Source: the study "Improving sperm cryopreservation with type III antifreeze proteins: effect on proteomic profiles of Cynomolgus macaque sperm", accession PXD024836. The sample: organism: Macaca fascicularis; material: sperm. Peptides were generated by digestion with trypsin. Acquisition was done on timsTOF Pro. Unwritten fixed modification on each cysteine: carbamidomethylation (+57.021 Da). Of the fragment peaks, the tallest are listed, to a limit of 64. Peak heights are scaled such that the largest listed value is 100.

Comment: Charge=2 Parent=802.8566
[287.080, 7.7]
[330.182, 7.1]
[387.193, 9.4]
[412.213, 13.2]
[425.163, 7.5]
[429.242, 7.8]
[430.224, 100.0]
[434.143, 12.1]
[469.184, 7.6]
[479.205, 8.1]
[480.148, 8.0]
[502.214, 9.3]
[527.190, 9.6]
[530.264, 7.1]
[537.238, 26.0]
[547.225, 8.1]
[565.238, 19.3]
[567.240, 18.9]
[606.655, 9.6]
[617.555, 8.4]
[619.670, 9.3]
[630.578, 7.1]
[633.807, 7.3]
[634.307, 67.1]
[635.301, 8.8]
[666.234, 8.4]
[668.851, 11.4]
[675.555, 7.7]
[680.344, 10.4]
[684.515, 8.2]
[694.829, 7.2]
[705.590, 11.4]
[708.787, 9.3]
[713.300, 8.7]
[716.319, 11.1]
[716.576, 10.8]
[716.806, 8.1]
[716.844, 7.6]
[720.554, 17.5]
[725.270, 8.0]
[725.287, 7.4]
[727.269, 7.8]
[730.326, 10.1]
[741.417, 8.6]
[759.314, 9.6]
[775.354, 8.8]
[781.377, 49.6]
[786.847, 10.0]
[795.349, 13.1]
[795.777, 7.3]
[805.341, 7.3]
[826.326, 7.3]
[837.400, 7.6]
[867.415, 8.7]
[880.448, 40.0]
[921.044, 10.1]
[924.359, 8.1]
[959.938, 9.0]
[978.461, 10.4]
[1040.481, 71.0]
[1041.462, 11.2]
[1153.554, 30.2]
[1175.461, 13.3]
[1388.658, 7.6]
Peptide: GCSFLCVFGFPGEK
Confidence: highly likely, 90%
Runners-up: n/a
Molecular formula: C73H105N17O20S2
Calculated monoisotopic mass: 1603.7163 Da
Precursor error: -11.0 ppm
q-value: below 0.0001
Residues the ladder does not order: G1-F4, G9-F10, P11-K14
Peak assignments: 287.080 (b3-H2O), 412.213 (y4-H2O), 430.224 (y4), 434.143 (b4-H2O), 547.225 (b5-H2O), 565.238 (b5), 634.307 (y6), 725.270 (b6), 781.377 (y7), 880.448 (y8), 1040.481 (y9), 1153.554 (y10)